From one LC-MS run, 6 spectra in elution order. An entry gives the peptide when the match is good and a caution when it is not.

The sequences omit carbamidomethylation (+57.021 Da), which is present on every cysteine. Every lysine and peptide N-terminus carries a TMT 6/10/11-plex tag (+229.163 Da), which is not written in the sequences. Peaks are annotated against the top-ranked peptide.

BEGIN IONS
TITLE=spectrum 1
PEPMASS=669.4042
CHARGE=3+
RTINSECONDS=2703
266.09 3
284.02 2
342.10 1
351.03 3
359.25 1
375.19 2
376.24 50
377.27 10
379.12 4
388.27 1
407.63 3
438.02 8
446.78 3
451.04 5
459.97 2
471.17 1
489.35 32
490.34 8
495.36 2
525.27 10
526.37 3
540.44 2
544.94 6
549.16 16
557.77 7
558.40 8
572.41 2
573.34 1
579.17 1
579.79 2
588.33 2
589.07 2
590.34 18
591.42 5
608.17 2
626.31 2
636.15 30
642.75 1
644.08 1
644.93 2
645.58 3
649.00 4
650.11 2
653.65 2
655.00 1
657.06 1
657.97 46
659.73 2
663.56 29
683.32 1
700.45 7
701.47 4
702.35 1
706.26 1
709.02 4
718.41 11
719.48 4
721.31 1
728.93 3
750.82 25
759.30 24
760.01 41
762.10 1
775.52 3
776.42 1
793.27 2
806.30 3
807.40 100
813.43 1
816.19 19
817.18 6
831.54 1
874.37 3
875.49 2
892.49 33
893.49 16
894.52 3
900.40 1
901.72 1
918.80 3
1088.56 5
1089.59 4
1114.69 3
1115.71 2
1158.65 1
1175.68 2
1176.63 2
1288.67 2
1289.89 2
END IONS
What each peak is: {"y13^2": 807.40, "y1": 376.24, "b6": 892.49, "y2": 489.35, "b10-H2O^2": 636.15, "precursor-H2O^3": 663.56, "b12-H2O^2 or b12-NH3^2": 750.82, "b12^2": 759.30, "b13^2": 816.19, "y3": 590.34, "y8-H2O^2 or y8-NH3^2": 549.16, "b6+i": 893.49, "y4": 718.41, "y1+i": 377.27, "y2+i": 490.34, "y8^2": 557.77, "b8^2": 544.94, "y3+i": 591.42, "b8": 1088.56, "b11^2": 709.02, "b8+i": 1089.59, "y4+i": 719.48, "b6-H2O": 874.37, "y8": 1114.69, "y8+i": 1115.71, "b9^2": 588.33, "b6-H2O+i": 875.49, "b7^2": 495.36, "y3-H2O": 572.41, "b10": 1288.67}
Top hit: YEIASVPVSLQTLK (0.99)
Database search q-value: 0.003 | Protein match: WD repeat-containing protein WRAP73 (WRAP73, Q9P2S5) | Location: 308-321 | Order taken from the database: E2-V6

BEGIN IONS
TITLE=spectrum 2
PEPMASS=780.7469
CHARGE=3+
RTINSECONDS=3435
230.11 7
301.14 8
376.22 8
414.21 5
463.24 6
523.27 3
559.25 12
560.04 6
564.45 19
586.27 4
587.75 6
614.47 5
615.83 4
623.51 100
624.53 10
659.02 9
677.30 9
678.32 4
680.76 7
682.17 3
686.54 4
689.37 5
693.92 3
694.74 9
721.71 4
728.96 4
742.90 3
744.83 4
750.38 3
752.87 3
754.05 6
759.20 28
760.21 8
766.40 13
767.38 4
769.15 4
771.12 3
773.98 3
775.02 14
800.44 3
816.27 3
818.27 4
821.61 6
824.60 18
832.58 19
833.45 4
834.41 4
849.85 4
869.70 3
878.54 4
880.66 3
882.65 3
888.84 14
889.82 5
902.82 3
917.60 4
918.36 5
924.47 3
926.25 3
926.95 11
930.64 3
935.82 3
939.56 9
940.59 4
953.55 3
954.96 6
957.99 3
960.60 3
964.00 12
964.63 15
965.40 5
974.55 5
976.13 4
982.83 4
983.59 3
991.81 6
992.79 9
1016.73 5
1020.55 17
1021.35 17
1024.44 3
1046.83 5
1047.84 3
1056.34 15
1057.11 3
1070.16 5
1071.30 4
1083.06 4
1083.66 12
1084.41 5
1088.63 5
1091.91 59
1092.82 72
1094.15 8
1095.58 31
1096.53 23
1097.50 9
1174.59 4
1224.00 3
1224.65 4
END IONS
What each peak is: -
Top hit: not identified

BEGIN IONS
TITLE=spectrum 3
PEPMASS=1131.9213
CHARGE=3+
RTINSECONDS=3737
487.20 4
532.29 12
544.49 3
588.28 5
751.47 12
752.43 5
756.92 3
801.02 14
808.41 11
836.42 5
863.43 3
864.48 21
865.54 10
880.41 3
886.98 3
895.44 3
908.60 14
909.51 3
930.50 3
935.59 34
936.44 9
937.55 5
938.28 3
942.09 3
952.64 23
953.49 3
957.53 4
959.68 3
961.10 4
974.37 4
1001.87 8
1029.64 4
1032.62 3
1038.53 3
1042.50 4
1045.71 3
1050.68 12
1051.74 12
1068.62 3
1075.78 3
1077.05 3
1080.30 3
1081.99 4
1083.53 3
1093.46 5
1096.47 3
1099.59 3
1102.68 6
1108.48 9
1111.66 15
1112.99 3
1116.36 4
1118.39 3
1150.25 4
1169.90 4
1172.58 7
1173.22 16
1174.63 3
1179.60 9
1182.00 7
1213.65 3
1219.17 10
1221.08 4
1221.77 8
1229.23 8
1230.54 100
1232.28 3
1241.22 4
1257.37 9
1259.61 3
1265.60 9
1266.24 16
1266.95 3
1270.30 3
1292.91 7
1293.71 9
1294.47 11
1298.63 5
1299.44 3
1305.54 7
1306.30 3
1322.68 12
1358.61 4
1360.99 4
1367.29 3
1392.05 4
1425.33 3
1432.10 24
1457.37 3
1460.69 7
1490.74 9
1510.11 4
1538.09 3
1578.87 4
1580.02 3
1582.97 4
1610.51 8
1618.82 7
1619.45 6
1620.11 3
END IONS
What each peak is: {"y20^2": 1230.54, "b7": 935.59, "b24^2": 1432.10, "b16^2": 952.64, "b6": 864.48, "b9-H2O": 1111.66, "y14^2": 908.60, "y7": 1050.68, "y3": 532.29, "b5": 751.47, "y5": 808.41, "b6+i": 865.54, "y21^2": 1265.60, "b7+i": 936.44, "b22^2": 1293.71, "y8": 1179.60, "b19^2": 1108.48, "y11": 1490.74, "b4": 588.28, "b5+i": 752.43, "b13": 1578.87, "b3": 487.20, "b13+i": 1580.02}
Top hit: GTVTYIAPPGNYDTSDVVLELEFEGVK + a sodium ion in place of a proton (+21.982 Da) (site open) (0.90)
Protein match: V-type proton ATPase catalytic subunit A (ATP6V1A, P38606) | Location: 174-200

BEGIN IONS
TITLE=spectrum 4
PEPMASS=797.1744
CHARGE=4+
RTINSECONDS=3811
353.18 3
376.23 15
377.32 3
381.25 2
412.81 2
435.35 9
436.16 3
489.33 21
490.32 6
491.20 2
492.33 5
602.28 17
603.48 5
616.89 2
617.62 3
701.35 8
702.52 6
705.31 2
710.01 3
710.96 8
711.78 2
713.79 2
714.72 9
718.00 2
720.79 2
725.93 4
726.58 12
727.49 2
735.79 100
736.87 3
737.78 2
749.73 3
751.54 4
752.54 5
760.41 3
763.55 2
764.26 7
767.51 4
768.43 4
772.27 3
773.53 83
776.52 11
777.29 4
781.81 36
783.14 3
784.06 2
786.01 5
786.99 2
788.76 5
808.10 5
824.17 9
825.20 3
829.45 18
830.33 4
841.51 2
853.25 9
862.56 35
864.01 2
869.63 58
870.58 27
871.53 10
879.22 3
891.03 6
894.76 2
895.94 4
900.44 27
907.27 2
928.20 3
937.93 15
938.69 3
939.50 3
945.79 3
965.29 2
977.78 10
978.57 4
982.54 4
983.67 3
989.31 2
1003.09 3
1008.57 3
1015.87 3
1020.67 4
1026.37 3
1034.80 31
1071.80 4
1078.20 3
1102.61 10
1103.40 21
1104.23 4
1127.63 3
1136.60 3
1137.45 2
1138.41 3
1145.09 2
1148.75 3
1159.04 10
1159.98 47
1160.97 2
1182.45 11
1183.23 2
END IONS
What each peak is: {"y6": 869.63, "y6+i": 870.58, "y2": 489.33, "y3": 602.28, "y1": 376.23, "b17^2": 1159.04, "b16^2 or y8-NH3": 1102.61, "b14^2": 977.78, "y6^2": 435.35, "b5": 824.17, "y2+i": 490.32, "y1+i": 377.32, "b5+i": 825.20}
Top hit: YNM[Oxidation]GLPVDFDQYNELHLPAVILK + a sodium ion in place of a proton (+21.982 Da) (site open) (0.90)
Protein match: Rho GTPase-activating protein 1 (ARHGAP1, Q07960) | Location: 297-319

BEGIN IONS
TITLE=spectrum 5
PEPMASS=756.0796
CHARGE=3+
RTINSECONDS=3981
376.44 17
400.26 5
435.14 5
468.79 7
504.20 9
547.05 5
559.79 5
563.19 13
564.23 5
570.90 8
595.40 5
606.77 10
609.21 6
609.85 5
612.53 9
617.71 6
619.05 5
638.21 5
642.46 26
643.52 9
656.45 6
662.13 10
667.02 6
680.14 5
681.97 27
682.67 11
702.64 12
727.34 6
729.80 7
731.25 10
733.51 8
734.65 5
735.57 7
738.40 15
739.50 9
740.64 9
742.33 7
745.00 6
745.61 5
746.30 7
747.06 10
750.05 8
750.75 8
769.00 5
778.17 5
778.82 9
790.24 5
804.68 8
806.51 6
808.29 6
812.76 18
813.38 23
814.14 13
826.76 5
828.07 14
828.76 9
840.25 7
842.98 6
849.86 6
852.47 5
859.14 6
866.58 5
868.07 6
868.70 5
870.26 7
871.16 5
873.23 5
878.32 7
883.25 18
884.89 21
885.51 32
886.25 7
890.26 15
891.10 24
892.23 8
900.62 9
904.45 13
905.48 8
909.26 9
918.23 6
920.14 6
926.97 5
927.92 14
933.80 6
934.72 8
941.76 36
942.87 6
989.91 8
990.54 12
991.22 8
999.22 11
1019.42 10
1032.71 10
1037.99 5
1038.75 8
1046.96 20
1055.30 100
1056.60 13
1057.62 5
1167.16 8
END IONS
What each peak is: {"y8": 1055.30, "b15^2": 941.76, "b11^2": 681.97, "b4": 642.46, "y14^2": 813.38, "b14^2": 884.89, "b13^2": 828.07, "y7": 904.45, "b4+i": 643.52, "y5": 612.53, "y7+i": 905.48, "b2": 400.26}
Top hit: GLIEIISNAAEYENIPIR with a sodium ion in place of a proton (+21.982 Da); the site is not settled (0.90)
Protein match: U5 small nuclear ribonucleoprotein 200 kDa helicase (SNRNP200, O75643) | Location: 1844-1861

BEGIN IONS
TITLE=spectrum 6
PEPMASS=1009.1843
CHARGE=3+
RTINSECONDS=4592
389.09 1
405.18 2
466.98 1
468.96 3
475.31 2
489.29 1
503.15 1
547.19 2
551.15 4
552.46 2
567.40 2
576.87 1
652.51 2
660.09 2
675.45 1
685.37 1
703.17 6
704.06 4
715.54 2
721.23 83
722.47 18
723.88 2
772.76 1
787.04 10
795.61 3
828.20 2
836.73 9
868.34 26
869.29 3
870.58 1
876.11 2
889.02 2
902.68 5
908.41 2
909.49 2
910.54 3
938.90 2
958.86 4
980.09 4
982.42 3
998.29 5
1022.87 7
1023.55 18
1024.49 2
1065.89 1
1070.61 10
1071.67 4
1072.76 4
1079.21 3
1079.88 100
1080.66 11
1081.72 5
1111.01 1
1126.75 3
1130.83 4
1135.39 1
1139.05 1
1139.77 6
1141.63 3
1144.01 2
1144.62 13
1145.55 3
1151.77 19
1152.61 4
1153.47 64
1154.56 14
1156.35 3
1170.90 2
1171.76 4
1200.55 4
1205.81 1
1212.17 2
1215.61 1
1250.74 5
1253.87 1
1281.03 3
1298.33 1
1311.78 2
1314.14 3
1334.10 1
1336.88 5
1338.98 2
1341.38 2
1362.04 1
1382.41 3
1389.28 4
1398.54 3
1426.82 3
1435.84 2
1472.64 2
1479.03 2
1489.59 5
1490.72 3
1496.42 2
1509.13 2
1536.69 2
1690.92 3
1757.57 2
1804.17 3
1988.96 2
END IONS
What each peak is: {"b17^2": 1079.88, "y7": 721.23, "b18^2": 1153.47, "y8": 868.34, "b8": 1151.77, "b7": 1023.55, "b12-H2O^2": 787.04, "b17-H2O^2": 1070.61, "b13-H2O^2": 836.73, "b11": 1489.59, "b8+i": 1152.61, "b3": 551.15, "y8+i": 869.29, "b11+i": 1490.72, "b11-NH3": 1472.64, "b21^2": 1311.78, "b6": 909.49, "y5": 567.40, "b7+i": 1024.49, "y14": 1536.69}
Top hit: SYAMQVNQPLQTVLNQLFPGYGN[Deamidated]GR (0.90)
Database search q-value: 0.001 | Protein match: E3 ubiquitin-protein ligase UHRF1 (UHRF1, Q96T88) | Location: 769-793 | Order taken from the database: S1-A3, M4-V6, P9-Q11, T12-L17, P19-G20, G22-R25

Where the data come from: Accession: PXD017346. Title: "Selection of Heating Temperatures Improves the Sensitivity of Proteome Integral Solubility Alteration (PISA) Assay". Organism: Homo sapiens. Sample details: material: cell line lysate. The proteins were cleaved with trypsin. Instrument: Orbitrap Fusion; fragmentation: CID. Fragment m/z values are accurate only to about 0.5.